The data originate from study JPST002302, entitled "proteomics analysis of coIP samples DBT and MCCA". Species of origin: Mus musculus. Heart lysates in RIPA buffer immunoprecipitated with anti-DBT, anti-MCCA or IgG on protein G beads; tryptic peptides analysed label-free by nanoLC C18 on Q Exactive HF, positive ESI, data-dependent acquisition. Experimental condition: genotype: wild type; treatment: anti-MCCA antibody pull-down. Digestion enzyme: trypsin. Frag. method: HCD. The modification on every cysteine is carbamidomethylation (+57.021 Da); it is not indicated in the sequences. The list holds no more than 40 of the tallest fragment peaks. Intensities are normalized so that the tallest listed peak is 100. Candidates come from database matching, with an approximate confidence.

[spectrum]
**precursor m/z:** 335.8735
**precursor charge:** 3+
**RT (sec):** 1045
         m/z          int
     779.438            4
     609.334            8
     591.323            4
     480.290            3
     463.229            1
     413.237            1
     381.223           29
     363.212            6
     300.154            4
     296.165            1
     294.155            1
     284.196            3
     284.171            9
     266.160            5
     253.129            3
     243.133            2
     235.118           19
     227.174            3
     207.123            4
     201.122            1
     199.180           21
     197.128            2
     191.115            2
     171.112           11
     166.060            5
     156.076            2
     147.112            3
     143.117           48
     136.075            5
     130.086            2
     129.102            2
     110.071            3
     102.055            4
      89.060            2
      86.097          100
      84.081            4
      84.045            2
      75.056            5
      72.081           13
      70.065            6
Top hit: LIGIEVPHK [0.99]
Molecular formula: C47H80N12O12 | Theoretical neutral mass: 1004.6019 Da | Precursor error: -3.2 ppm | Explained intensity: 93% | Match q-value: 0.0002 | Precursor neutral mass: 1004.599 Da | Stretches of unproven order: none
Fragment matches: 70.065: P immonium; 72.081: V immonium; 84.045: E-H2O immonium; 84.081: K-NH3 immonium; 86.097: L/I immonium; 102.055: E immonium; 110.071: H immonium; 129.102: y1-H2O; 130.086: y1-NH3; 143.117: int IG-CO; 147.112: y1; 171.112: int IG; 191.115: y3++; 197.128: int VP; 199.180: a2; 207.123: int PH-CO; 227.174: b2; 235.118: int PH; 243.133: int IE; 266.160: y2-H2O; 284.171: y2; 284.196: b3; 296.165: y5-H2O++; 300.154: int GIE; 363.212: y3-H2O; 381.223: y3; 413.237: int IGIE; 463.229: int EVPH; 480.290: y4; 591.323: y5-H2O; 609.334: y5; 779.438: y7